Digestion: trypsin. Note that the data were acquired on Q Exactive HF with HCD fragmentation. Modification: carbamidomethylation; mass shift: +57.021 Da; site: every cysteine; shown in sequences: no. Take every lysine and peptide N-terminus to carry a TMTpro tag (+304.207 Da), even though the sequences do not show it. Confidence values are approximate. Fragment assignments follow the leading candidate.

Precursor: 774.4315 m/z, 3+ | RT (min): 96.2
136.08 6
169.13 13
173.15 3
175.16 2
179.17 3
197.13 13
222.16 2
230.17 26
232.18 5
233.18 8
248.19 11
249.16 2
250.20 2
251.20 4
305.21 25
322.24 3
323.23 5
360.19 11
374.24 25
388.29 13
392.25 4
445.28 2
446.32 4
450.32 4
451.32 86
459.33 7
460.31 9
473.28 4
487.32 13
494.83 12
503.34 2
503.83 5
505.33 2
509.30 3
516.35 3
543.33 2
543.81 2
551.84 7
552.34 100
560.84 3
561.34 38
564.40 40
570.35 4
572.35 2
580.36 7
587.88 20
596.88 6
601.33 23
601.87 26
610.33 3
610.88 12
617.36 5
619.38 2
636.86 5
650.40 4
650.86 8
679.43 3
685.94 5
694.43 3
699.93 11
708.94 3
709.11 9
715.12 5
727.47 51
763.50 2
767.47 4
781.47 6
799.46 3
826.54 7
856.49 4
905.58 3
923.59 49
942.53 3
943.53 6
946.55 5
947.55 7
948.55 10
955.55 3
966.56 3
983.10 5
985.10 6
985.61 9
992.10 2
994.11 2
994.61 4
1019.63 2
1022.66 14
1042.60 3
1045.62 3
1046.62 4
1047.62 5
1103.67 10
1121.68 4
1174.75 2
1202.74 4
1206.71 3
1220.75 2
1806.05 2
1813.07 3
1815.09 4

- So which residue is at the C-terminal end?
  K, that is, lysine.

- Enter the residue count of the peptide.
  A total of 11 residues.

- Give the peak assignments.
  451.32 -> y1, 727.47 -> y3, 923.59 -> y5, 564.40 -> y2, 305.21 -> cleaved tag, 601.33 -> b5-H3PO4++, 1022.66 -> y6, 487.32 -> b2-H3PO4, 360.19 -> internal PVY, 460.31 -> b3-H3PO4++, 650.86 -> b6-H3PO4++, 826.54 -> y4, 136.08 -> Y immonium, 617.36 -> y10+++, 473.28 -> internal PVYL, 1206.71 -> y8-H3PO4, 509.30 -> b3++, 543.81 -> b4-H3PO4++

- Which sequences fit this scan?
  {"S(ph)IKS(ph)DVPVYLK": "high"}